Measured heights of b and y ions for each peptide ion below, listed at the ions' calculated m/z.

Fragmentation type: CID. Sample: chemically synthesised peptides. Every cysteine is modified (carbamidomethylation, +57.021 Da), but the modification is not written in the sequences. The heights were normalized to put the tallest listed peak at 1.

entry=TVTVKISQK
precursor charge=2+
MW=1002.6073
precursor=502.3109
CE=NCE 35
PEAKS
402.253: 1.000 <y7 2+>
803.499: 0.872 <y7>
475.287: 0.333 <y4>
603.382: 0.295 <y5>
201.123: 0.231 <b2>
857.509: 0.231 <b8>
702.451: 0.192 <y6>
362.203: 0.115 <y3>
451.787: 0.115 <y8 2+>
302.171: 0.090 <b3>
147.113: 0.064 <y1>
401.239: 0.064 <b4>
642.419: 0.064 <b6>
429.258: 0.051 <b8 2+>
529.334: 0.038 <b5>
729.451: 0.038 <b7>
275.171: 0.026 <y2>
351.729: 0.026 <y6 2+>
265.171: 0.013 <b5 2+>

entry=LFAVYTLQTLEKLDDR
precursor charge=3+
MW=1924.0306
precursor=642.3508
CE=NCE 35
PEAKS
832.946: 1.000 <y14 2+>
747.894: 0.480 <y12 2+>
797.428: 0.220 <y13 2+>
261.160: 0.090 <b2>
666.362: 0.090 <y11 2+>
906.481: 0.070 <y15 2+>
332.197: 0.060 <b3>
431.265: 0.040 <b4>
559.296: 0.030 <y9 2+>
615.838: 0.030 <y10 2+>
495.267: 0.020 <y8 2+>
594.329: 0.020 <b5>
290.146: 0.010 <y2>

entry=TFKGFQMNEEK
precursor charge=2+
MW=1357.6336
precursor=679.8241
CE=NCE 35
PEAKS
555.766: 1.000 <y9 2+>
982.430: 0.970 <y8>
1110.525: 0.200 <y9>
925.408: 0.180 <y7>
778.340: 0.140 <y6>
1083.493: 0.130 <b9>
650.281: 0.120 <y5>
629.300: 0.100 <y10 2+>
1212.535: 0.100 <b10>
276.155: 0.090 <y2>
519.241: 0.090 <y4>
581.308: 0.080 <b5>
434.240: 0.070 <b4>
840.407: 0.070 <b7>
377.218: 0.040 <b3>
709.367: 0.040 <b6>
249.123: 0.030 <b2>
954.450: 0.030 <b8>
405.198: 0.020 <y3>
477.729: 0.020 <b8 2+>

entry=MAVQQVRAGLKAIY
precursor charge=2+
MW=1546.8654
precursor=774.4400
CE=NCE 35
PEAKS
683.903: 1.000 <b13 2+>
627.361: 0.840 <b12 2+>
1054.583: 0.520 <b10>
891.541: 0.160 <y8>
813.440: 0.140 <b7>
1182.678: 0.140 <b11>
673.401: 0.130 <y12 2+>
591.842: 0.120 <b11 2+>
884.477: 0.110 <b8>
990.609: 0.110 <y9>
494.297: 0.100 <y4>
941.499: 0.100 <b9>
1118.668: 0.100 <y10>
657.339: 0.090 <b6>
623.867: 0.080 <y11 2+>
302.153: 0.070 <b3>
558.270: 0.070 <b5>
527.795: 0.060 <b10 2+>
735.440: 0.060 <y7>
708.920: 0.050 <y13 2+>
1246.727: 0.050 <y11>
664.403: 0.040 <y6>
1253.715: 0.040 <b12>
295.165: 0.030 <y2>
430.212: 0.030 <b4>
471.253: 0.020 <b9 2+>
495.808: 0.020 <y9 2+>
607.381: 0.010 <y5>

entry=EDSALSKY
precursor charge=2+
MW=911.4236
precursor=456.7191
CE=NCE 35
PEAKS
397.208: 1.000 <y3>
510.292: 0.380 <y4>
182.081: 0.370 <y1>
731.357: 0.330 <b7>
310.176: 0.230 <y2>
668.361: 0.080 <y6>
603.262: 0.060 <b6>
516.230: 0.050 <b5>
581.329: 0.050 <y5>
245.077: 0.040 <b2>
334.684: 0.040 <y6 2+>
366.182: 0.040 <b7 2+>
403.146: 0.020 <b4>

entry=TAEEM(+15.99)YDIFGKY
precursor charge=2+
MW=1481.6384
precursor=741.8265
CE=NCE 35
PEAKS
514.266: 1.000 <y4>
1116.455: 0.560 <b9>
969.387: 0.550 <b8>
367.198: 0.510 <y3>
905.440: 0.310 <y7>
627.350: 0.240 <y5>
856.303: 0.230 <b7>
1173.477: 0.230 <b10>
1181.518: 0.230 <y9>
655.784: 0.220 <y10 2+>
1052.476: 0.210 <y8>
1310.561: 0.190 <y10>
310.176: 0.120 <y2>
651.290: 0.100 <b11 2+>
578.213: 0.090 <b5>
691.303: 0.060 <y11 2+>
431.177: 0.050 <b4>
302.135: 0.040 <b3>
1301.572: 0.040 <b11>
526.742: 0.010 <y8 2+>

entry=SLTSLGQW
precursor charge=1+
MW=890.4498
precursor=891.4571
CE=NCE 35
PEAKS
687.367: 1.000 <b7>
691.341: 0.470 <y6>
590.293: 0.320 <y5>
502.287: 0.260 <b5>
503.261: 0.130 <y4>
559.309: 0.100 <b6>
390.177: 0.070 <y3>
333.156: 0.060 <y2>
804.425: 0.060 <y7>
389.203: 0.030 <b4>

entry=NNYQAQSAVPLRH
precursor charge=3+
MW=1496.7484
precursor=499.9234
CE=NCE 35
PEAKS
522.315: 1.000 <y4>
635.339: 0.945 <y11 2+>
553.807: 0.370 <y10 2+>
489.778: 0.301 <y9 2+>
261.661: 0.288 <y4 2+>
877.380: 0.192 <b8>
229.093: 0.178 <b2>
692.420: 0.151 <y6>
392.156: 0.123 <b3>
621.383: 0.123 <y5>
454.259: 0.110 <y8 2+>
390.230: 0.082 <y7 2+>
425.262: 0.055 <y3>
311.195: 0.041 <y5 2+>
976.448: 0.041 <b9>
156.077: 0.027 <y1>
312.178: 0.027 <y2>
346.714: 0.027 <y6 2+>
520.215: 0.027 <b4>
591.252: 0.027 <b5>
671.847: 0.027 <b12 2+>
779.452: 0.027 <y7>
806.343: 0.014 <b7>

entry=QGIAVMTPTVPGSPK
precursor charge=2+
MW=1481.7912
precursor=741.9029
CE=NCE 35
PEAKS
485.272: 1.000 <y5>
1014.529: 0.940 <y10>
782.441: 0.760 <y8>
883.488: 0.580 <y9>
998.534: 0.500 <b10>
1184.634: 0.390 <y12>
1113.597: 0.230 <y11>
701.365: 0.180 <b7>
299.171: 0.160 <b3>
469.277: 0.120 <b5>
600.317: 0.120 <b6>
370.208: 0.070 <b4>
1239.640: 0.070 <b13>
584.340: 0.060 <y6>
685.388: 0.060 <y7>
244.166: 0.040 <y2>
677.874: 0.030 <y14 2+>
442.248: 0.020 <y9 2+>
649.363: 0.020 <y13 2+>
899.466: 0.020 <b9>
1095.587: 0.020 <b11>
388.219: 0.010 <y4>
1297.718: 0.010 <y13>

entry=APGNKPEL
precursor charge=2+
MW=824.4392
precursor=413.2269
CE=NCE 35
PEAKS
377.708: 1.000 <y7 2+>
657.357: 0.230 <y6>
347.680: 0.050 <b7 2+>
694.352: 0.050 <b7>
169.097: 0.040 <b2>
358.197: 0.040 <y3>
340.162: 0.020 <b4>
468.257: 0.020 <b5>
600.335: 0.020 <y5>
754.409: 0.020 <y7>
486.292: 0.010 <y4>

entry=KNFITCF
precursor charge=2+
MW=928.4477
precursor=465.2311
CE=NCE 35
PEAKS
503.298: 1.000 <b4>
427.165: 0.930 <y3>
764.376: 0.830 <b6>
604.345: 0.690 <b5>
326.117: 0.610 <y2>
166.086: 0.200 <y1>
540.249: 0.150 <y4>
390.214: 0.100 <b3>
687.317: 0.070 <y5>
243.145: 0.050 <b2>
382.692: 0.050 <b6 2+>
302.676: 0.030 <b5 2+>

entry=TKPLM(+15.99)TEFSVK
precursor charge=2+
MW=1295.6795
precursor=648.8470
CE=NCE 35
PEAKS
1067.544: 1.000 <y9>
534.276: 0.890 <y9 2+>
230.150: 0.110 <b2>
857.407: 0.080 <y7>
480.282: 0.050 <y4>
710.372: 0.050 <y6>
598.323: 0.040 <y10 2+>
970.491: 0.040 <y8>
1150.581: 0.040 <b10>
817.412: 0.030 <b7>
1051.513: 0.020 <b9>
333.213: 0.010 <y3>
609.324: 0.010 <y5>
964.481: 0.010 <b8>

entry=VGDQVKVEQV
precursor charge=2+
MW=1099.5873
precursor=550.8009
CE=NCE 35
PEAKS
492.261: 1.000 <b9 2+>
855.457: 0.650 <b8>
499.251: 0.500 <b5>
602.351: 0.410 <y5>
472.756: 0.250 <y8 2+>
501.267: 0.210 <y9 2+>
701.419: 0.200 <y6>
400.183: 0.170 <b4>
726.414: 0.170 <b7>
627.346: 0.160 <b6>
246.145: 0.140 <y2>
983.516: 0.140 <b9>
474.256: 0.130 <y4>
272.124: 0.080 <b3>
428.232: 0.080 <b8 2+>
375.187: 0.060 <y3>
944.505: 0.060 <y8>
415.243: 0.050 <y7 2+>
1001.526: 0.050 <y9>
829.478: 0.040 <y7>
351.213: 0.010 <y6 2+>
363.711: 0.010 <b7 2+>

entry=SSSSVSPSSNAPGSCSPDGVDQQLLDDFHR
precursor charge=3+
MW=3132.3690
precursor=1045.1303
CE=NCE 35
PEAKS
1300.078: 1.000 <y24 2+>
1343.594: 0.960 <y25 2+>
1071.979: 0.540 <y19 2+>
1107.498: 0.130 <y20 2+>
991.433: 0.080 <b11>
1208.035: 0.070 <y22 2+>
1251.551: 0.070 <y23 2+>
871.411: 0.060 <y15 2+>
1164.519: 0.060 <y21 2+>
827.895: 0.050 <y14 2+>
915.468: 0.050 <y7>
574.273: 0.040 <y4>
689.300: 0.040 <y5>
802.384: 0.040 <y6>
1023.453: 0.040 <y18 2+>
1392.570: 0.040 <b15>
1442.702: 0.040 <y12>
643.810: 0.030 <y10 2+>
721.855: 0.030 <y12 2+>
994.942: 0.030 <y17 2+>
1171.585: 0.030 <y9>
1436.644: 0.030 <y27 2+>
459.246: 0.020 <y3>
535.236: 0.020 <b6>
586.296: 0.020 <y9 2+>
920.396: 0.020 <b10>
951.426: 0.020 <y16 2+>
1286.612: 0.020 <y10>
1691.681: 0.020 <b18>
448.204: 0.010 <b5>
1479.602: 0.010 <b16>